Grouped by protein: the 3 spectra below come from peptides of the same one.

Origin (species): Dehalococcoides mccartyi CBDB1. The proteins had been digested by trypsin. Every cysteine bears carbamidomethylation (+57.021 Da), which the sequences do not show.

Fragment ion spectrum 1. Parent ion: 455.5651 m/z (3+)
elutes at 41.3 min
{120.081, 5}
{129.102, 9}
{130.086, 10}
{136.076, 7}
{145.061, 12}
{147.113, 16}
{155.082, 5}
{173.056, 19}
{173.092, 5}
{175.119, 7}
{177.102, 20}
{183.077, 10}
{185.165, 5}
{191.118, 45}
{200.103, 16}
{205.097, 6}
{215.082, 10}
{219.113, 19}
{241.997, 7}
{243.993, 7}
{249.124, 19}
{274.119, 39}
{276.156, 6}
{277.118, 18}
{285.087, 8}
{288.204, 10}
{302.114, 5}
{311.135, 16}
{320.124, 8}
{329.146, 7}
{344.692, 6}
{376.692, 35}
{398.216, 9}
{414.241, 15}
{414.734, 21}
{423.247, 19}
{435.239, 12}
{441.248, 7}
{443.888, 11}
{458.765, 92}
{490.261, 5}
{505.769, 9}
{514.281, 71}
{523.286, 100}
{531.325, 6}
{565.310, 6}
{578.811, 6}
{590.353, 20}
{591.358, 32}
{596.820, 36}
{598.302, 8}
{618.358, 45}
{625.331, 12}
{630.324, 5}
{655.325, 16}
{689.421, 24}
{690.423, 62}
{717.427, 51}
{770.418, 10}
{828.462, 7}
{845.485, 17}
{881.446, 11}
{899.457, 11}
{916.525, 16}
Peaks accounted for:
y1	147.113
y2	276.156
y4	531.325
y5	618.358
y6	717.427
y7	845.485
y7++	423.247
y8	916.525
y8++	458.765
y9++	523.286
y10++	596.820
y10+++	398.216
y11++	625.331
b2	173.056
b3	320.124
y1-H2O	129.102
y1-NH3	130.086
y7-NH3	828.462
y7-H2O++	414.241
y7-NH3++	414.734
y9-H2O++	514.281
b3-H2O	302.114
a2	145.061
int(GF-CO)	177.102
int(AQ)	200.103
int(GF)	205.097
int(FE-CO)	249.124
int(FE)	277.118
int(EAQ-H2O)	311.135
int(EAQ)	329.146
Imm-F	120.081
Call: DGFEAQVSRVEK (almost certain, 99%)

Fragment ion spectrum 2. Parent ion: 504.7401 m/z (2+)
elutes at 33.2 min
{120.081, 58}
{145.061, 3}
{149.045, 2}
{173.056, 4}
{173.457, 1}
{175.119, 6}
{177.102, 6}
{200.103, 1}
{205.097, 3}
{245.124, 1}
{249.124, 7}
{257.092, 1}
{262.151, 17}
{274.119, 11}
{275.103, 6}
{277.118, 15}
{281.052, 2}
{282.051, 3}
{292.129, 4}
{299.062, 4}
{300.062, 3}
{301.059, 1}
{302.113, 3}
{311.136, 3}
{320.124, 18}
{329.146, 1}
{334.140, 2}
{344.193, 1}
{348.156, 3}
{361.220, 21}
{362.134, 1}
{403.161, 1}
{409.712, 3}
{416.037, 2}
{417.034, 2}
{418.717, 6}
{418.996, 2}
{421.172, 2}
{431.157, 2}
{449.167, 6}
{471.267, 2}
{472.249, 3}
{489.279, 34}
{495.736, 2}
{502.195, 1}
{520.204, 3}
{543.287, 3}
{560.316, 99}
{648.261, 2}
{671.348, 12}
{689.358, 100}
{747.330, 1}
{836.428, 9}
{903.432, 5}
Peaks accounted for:
y1	175.119
y2	262.151
y3	361.220
y4	489.279
y5	560.316
y6	689.358
y7	836.428
y7++	418.717
b2	173.056
b3	320.124
b4	449.167
b5	520.204
b6	648.261
b7	747.330
y2-NH3	245.124
y3-NH3	344.193
y4-H2O	471.267
y4-NH3	472.249
y5-NH3	543.287
y6-H2O	671.348
y7-H2O++	409.712
b3-H2O	302.113
b4-H2O	431.157
b5-H2O	502.195
a2	145.061
a3	292.129
a4	421.172
precursor-H2O++	495.736
int(GF-CO)	177.102
int(AQ)	200.103
int(GF)	205.097
int(FE-CO)	249.124
int(FE)	277.118
int(EAQ-H2O)	311.136
int(EAQ)	329.146
int(GFE)	334.140
int(FEA)	348.156
Imm-F	120.081
Call: DGFEAQVSR (almost certain, 99%)

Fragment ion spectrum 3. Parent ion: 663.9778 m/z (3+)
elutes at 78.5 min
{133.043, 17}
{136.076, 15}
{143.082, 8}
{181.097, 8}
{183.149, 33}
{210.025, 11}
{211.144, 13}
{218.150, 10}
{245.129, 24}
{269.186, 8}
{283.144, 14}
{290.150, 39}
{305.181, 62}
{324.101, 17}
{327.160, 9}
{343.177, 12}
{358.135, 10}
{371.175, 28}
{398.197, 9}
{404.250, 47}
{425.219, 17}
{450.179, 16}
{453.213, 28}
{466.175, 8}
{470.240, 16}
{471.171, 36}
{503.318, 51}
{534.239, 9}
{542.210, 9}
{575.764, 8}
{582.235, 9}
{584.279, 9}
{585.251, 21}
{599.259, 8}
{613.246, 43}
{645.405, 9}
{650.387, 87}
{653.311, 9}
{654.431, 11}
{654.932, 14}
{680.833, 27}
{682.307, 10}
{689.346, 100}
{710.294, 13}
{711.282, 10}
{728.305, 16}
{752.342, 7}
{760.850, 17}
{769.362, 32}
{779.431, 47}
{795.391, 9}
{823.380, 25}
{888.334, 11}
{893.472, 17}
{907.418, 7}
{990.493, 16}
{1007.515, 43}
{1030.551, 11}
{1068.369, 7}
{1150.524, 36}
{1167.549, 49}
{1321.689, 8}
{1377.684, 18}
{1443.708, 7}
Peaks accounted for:
y2	218.150
y3	305.181
y4	404.250
y5	503.318
y6	650.387
y7	779.431
y8	893.472
y9	1007.515
y10	1167.549
y10++	584.279
y12	1377.684
y12++	689.346
y13++	769.362
b2	143.082
b3	290.150
b4	453.213
b5	613.246
b6	710.294
b7	823.380
y9-NH3	990.493
y10-NH3	1150.524
y10-NH3++	575.764
y12-NH3++	680.833
y13-NH3++	760.850
a4	425.219
a5	585.251
a7	795.391
int(PI-CO)	183.149
int(PI)	211.144
int(YC)	324.101
int(NNE)	358.135
int(CPI)	371.175
int(FYC)	471.171
int(YCPI)	534.239
int(AFYC)	542.210
int(PICNN)	599.259
int(PICNNE)	728.305
Imm-C(cam)	133.043
Imm-Y	136.076
Call: AAFYCPICNNEFVVSAK (almost certain, 99%)

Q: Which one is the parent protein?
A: Uncharacterized protein (cbdbA982, A0A916KML8).

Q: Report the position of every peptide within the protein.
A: DGFEAQVSR (35-43), DGFEAQVSRVEK (35-46), AAFYCPICNNEFVVSAK (57-73).

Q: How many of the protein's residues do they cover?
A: 29 of 78 residues; coverage 37%.